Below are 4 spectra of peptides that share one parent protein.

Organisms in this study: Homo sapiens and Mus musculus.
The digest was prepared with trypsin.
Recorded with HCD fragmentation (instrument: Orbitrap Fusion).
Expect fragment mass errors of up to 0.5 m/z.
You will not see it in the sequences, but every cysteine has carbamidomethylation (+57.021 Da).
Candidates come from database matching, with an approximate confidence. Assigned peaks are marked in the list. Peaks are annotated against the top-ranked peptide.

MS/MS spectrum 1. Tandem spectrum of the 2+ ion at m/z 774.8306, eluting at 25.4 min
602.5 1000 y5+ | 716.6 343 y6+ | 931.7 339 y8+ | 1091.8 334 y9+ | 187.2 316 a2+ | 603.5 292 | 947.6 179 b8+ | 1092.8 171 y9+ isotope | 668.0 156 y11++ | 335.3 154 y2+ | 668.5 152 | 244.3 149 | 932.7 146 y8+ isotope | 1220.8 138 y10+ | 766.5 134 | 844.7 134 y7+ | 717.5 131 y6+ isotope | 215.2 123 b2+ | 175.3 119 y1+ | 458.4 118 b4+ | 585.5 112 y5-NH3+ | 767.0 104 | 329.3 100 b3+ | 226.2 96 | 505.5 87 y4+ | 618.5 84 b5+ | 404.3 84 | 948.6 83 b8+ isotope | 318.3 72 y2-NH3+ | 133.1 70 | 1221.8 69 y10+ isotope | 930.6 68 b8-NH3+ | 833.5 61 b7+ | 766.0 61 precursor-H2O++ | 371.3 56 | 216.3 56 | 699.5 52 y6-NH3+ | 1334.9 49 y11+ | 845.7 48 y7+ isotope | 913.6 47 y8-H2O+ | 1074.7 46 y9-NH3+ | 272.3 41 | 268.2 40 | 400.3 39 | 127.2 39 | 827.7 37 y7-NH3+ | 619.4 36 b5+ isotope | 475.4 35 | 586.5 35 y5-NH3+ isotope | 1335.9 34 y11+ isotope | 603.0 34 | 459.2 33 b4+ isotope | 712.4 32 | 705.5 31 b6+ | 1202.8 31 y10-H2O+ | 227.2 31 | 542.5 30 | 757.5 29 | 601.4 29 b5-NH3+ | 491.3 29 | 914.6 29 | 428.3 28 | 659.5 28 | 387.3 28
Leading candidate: DVNECSQNPGLCR
Confidence: 99%

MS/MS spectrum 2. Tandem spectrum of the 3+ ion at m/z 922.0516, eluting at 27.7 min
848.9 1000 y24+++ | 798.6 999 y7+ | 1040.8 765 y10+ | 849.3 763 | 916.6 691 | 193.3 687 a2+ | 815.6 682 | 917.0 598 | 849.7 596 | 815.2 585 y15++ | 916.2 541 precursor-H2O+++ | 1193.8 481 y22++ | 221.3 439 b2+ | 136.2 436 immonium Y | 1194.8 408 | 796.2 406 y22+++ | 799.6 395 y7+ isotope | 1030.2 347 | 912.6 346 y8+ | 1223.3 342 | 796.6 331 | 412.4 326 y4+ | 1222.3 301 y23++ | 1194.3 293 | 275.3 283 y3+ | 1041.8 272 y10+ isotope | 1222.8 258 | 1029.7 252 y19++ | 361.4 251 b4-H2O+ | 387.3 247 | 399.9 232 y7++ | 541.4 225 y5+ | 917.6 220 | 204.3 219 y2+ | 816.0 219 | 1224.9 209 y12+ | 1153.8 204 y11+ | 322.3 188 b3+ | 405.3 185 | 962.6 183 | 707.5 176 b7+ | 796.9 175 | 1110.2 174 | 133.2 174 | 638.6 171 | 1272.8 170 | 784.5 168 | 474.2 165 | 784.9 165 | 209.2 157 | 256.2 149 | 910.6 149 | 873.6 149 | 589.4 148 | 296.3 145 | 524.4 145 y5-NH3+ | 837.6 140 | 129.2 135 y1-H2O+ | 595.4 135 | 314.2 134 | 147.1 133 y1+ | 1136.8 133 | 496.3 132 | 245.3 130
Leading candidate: GYTGPACSQDVDECALGANPCEHAGK
Confidence: 99%

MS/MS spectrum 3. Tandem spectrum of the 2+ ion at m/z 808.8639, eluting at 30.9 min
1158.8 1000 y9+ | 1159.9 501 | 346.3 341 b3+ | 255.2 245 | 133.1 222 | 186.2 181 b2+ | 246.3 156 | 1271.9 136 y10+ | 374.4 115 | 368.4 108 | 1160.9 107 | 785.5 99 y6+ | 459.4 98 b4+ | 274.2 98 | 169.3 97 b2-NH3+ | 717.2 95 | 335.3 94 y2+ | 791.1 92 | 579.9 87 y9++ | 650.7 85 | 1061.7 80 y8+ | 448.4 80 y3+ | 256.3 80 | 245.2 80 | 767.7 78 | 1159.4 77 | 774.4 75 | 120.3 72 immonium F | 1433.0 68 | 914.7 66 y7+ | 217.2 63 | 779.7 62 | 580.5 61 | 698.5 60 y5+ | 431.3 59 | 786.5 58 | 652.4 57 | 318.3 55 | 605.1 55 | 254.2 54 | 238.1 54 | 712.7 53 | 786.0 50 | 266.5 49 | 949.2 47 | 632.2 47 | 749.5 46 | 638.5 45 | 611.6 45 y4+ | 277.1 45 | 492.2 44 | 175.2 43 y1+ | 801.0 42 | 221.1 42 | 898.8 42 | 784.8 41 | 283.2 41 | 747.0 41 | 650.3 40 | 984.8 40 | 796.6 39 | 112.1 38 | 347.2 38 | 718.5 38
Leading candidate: GQCLPFESSYICR
Confidence: 99%

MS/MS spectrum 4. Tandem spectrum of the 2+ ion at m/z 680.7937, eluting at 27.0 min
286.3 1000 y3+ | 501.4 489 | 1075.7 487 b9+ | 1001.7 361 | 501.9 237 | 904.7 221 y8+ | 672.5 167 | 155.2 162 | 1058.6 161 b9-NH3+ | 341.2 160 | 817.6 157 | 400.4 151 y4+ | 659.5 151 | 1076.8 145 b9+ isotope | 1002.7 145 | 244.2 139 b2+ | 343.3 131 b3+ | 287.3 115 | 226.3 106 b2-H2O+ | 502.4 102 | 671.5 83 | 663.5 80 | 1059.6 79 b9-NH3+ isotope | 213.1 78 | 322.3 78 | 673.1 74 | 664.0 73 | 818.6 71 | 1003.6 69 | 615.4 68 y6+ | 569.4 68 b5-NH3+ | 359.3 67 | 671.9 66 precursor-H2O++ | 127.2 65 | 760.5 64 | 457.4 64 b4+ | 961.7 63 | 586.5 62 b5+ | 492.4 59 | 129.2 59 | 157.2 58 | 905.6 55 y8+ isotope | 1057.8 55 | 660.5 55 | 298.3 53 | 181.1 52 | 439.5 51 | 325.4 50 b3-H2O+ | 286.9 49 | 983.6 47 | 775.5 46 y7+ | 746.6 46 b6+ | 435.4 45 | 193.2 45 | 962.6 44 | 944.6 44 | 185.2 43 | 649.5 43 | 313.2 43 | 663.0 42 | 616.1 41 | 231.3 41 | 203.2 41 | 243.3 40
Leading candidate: QDVNECSQNPGL
Confidence: 99%

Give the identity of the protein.
Neurogenic locus notch homolog protein 1 (Notch1, Q01705, Mus musculus).